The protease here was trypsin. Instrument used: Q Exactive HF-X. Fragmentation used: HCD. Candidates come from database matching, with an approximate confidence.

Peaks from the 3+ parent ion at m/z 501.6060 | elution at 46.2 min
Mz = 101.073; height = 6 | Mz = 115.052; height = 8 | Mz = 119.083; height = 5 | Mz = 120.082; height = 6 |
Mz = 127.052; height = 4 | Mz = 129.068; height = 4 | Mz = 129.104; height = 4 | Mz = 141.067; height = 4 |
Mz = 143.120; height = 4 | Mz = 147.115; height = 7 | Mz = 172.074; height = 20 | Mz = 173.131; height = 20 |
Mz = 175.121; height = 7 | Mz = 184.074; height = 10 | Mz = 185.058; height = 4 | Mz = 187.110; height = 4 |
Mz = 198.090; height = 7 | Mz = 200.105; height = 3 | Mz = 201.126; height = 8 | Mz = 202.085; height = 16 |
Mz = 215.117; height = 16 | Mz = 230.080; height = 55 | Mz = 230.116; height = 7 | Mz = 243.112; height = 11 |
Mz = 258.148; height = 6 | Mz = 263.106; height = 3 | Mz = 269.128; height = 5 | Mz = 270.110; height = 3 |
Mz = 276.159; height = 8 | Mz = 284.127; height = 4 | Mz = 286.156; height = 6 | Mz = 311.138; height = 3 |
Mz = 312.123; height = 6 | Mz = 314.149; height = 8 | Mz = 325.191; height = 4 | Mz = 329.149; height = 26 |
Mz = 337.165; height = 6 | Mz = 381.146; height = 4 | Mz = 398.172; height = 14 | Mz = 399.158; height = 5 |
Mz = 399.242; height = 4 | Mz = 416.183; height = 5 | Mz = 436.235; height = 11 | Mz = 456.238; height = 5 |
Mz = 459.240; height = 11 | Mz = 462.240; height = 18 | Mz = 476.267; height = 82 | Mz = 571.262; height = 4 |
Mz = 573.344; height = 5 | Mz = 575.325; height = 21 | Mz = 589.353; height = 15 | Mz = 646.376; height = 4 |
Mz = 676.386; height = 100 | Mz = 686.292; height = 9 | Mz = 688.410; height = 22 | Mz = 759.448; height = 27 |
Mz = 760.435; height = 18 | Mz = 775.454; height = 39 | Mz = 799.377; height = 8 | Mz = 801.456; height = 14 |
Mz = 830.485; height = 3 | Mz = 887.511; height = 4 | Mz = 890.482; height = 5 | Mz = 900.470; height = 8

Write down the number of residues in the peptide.
The peptide has 13 residues.

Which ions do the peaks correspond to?
101.07  a1
120.08  immonium F
175.12  y1
329.15  NDV internal
416.18  NDVS internal
459.24  y4-NH3
476.27  y4
589.35  y5
676.39  y6
775.45  y7
890.48  y8

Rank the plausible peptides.
QQNKNDVSIPGFR, 0.90

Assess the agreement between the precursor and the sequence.
Theoretical m/z = 501.5952, thus error = +21.6 ppm.

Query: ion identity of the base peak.
m/z 676.386 is identified as y6, representing the last 6 residues (SIPGFR), charge 1+.

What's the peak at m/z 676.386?
The identity of the m/z 676.386 peak is y6: the last 6 residues (SIPGFR), charge 1+.